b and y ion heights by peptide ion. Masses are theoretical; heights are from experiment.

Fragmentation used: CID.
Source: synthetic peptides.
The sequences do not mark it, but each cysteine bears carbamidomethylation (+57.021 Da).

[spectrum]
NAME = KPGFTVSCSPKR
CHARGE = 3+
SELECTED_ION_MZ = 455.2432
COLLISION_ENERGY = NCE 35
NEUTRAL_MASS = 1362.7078
* 400.27=77 (y3)
* 487.30=77 (y4)
* 569.79=154 (y10(2+))
* 618.31=999 (y11(2+))
* 734.36=154 (y6)

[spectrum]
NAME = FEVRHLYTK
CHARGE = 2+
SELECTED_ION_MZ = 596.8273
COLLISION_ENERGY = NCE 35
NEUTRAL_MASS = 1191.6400
* 248.16=170 (y2)
* 262.66=20 (y4(2+))
* 277.12=70 (b2)
* 335.18=10 (b5(2+))
* 376.19=20 (b3)
* 391.72=100 (b6(2+))
* 409.24=20 (y6(2+))
* 411.22=210 (y3)
* 458.77=999 (y7(2+))
* 473.25=160 (b7(2+))
* 523.77=190 (b8(2+))
* 524.31=110 (y4)
* 532.29=210 (b4)
* 661.37=60 (y5)
* 669.35=170 (b5)
* 782.43=340 (b6)
* 817.47=40 (y6)
* 916.54=50 (y7)
* 945.49=460 (b7)
* 1045.58=10 (y8)
* 1046.54=130 (b8)

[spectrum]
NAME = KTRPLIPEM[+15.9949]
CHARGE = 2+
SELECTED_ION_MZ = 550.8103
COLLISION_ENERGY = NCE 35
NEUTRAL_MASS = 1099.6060
* 166.05=50 (y1)
* 230.15=20 (b2)
* 295.10=50 (y2)
* 386.25=80 (b3)
* 392.15=819 (y3)
* 403.77=30 (b7(2+))
* 436.24=20 (y7(2+))
* 468.29=70 (b8(2+))
* 486.76=80 (y8(2+))
* 505.23=40 (y4)
* 596.39=30 (b5)
* 709.47=999 (b6)
* 715.37=40 (y6)
* 806.52=70 (b7)
* 871.47=40 (y7)
* 935.57=110 (b8)
* 972.52=60 (y8)

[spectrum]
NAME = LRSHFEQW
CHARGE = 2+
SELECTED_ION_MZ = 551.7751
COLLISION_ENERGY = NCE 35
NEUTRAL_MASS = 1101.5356
* 205.10=100 (y1)
* 270.19=50 (b2)
* 321.18=20 (b5(2+))
* 333.16=60 (y2)
* 357.22=10 (b3)
* 385.70=80 (b6(2+))
* 449.73=999 (b7(2+))
* 462.20=30 (y3)
* 494.28=190 (b4)
* 495.23=50 (y7(2+))
* 609.27=40 (y4)
* 641.35=180 (b5)
* 746.33=10 (y5)
* 770.39=290 (b6)
* 833.36=50 (y6)
* 898.45=200 (b7)

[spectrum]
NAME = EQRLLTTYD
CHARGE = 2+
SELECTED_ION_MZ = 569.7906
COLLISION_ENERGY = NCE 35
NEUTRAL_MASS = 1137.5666
* 258.11=43 (b2)
* 264.15=14 (b4(2+))
* 297.11=371 (y2)
* 320.69=29 (b5(2+))
* 371.22=57 (b6(2+))
* 398.16=243 (y3)
* 414.21=100 (b3)
* 421.74=86 (b7(2+))
* 441.24=114 (y7(2+))
* 499.20=514 (y4)
* 503.27=999 (b8(2+))
* 505.27=185 (y8(2+))
* 527.29=243 (b4)
* 612.29=100 (y5)
* 640.38=342 (b5)
* 725.37=114 (y6)
* 741.43=314 (b6)
* 842.47=228 (b7)
* 881.47=71 (y7)
* 1005.54=114 (b8)

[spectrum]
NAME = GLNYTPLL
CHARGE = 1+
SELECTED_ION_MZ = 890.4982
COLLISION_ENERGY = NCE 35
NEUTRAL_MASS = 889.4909
* 342.24=380 (y3)
* 443.29=140 (y4)
* 448.22=20 (b4)
* 549.27=999 (b5)
* 606.35=30 (y5)
* 646.32=40 (b6)
* 720.39=50 (y6)
* 759.40=330 (b7)

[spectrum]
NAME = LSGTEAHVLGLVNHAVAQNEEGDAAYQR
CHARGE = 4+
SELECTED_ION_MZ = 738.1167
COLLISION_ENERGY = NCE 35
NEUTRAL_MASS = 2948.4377
* 303.18=40 (y2)
* 304.66=10 (y5(2+))
* 455.21=30 (y8(2+))
* 466.24=290 (y3)
* 519.73=20 (y9(2+))
* 537.28=260 (y4)
* 539.80=20 (b11(2+))
* 557.31=10 (b17(3+))
* 559.27=10 (b6)
* 576.75=20 (y10(2+))
* 589.33=10 (b12(2+))
* 599.99=30 (b18(3+))
* 608.32=150 (y5)
* 638.01=60 (b19(3+))
* 640.78=30 (y11(2+))
* 676.30=100 (y12(2+))
* 681.33=400 (y19(3+))
* 714.88=30 (b14(2+))
* 719.02=110 (y20(3+))
* 723.34=80 (y6)
* 725.83=20 (y13(2+))
* 750.40=30 (b15(2+))
* 780.36=330 (y7)
* 781.38=300 (b23(3+))
* 795.40=10 (b8)
* 799.94=999 (b16(2+))
* 828.74=210 (b25(3+))
* 829.88=180 (y15(2+))
* 835.45=230 (b17(2+))
* 883.10=100 (b26(3+))
* 899.48=430 (b18(2+))
* 908.48=20 (b9)
* 909.41=200 (y8)
* 917.11=20 (y26(3+))
* 925.78=20 (b27(3+))
* 956.51=170 (b19(2+))
* 1021.49=210 (y19(2+))
* 1038.45=20 (y9)
* 1078.59=10 (b11)
* 1085.55=60 (b21(2+))
* 1114.06=10 (b22(2+))
* 1171.57=30 (b23(2+))
* 1242.61=30 (b25(2+))

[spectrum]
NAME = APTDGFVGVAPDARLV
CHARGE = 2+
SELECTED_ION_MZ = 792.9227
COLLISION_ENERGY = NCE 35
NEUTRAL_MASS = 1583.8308
* 270.14=30 (b3)
* 385.17=150 (b4)
* 387.27=40 (y3)
* 420.75=10 (y8(2+))
* 442.19=40 (b5)
* 458.31=609 (y4)
* 498.80=10 (y10(2+))
* 572.33=40 (y11(2+))
* 573.34=50 (y5)
* 589.26=80 (b6)
* 658.35=70 (y13(2+))
* 670.39=779 (y6)
* 677.84=90 (b14(2+))
* 688.33=190 (b7)
* 708.88=190 (y14(2+))
* 734.38=170 (b15(2+))
* 741.43=819 (y7)
* 745.35=60 (b8)
* 757.40=250 (y15(2+))
* 840.49=150 (y8)
* 844.42=300 (b9)
* 897.52=999 (y9)
* 915.46=250 (b10)
* 996.58=330 (y10)
* 1012.51=10 (b11)
* 1127.54=350 (b12)
* 1143.65=120 (y11)
* 1198.57=20 (b13)
* 1200.67=330 (y12)
* 1315.70=130 (y13)
* 1354.68=10 (b14)
* 1416.75=80 (y14)

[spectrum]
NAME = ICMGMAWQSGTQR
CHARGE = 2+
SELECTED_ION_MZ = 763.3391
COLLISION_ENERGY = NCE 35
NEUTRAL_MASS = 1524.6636
* 274.12=210 (b2)
* 303.18=50 (y2)
* 404.23=100 (y3)
* 405.16=90 (b3)
* 461.25=290 (y4)
* 462.18=80 (b4)
* 548.28=689 (y5)
* 593.22=190 (b5)
* 626.78=300 (y11(2+))
* 664.26=380 (b6)
* 676.34=679 (y6)
* 706.80=320 (y12(2+))
* 850.34=350 (b7)
* 862.42=999 (y7)
* 933.45=899 (y8)
* 978.40=340 (b8)
* 1064.49=170 (y9)
* 1065.43=190 (b9)
* 1121.52=500 (y10)
* 1122.45=240 (b10)
* 1223.50=30 (b11)
* 1252.56=659 (y11)
* 1351.56=80 (b12)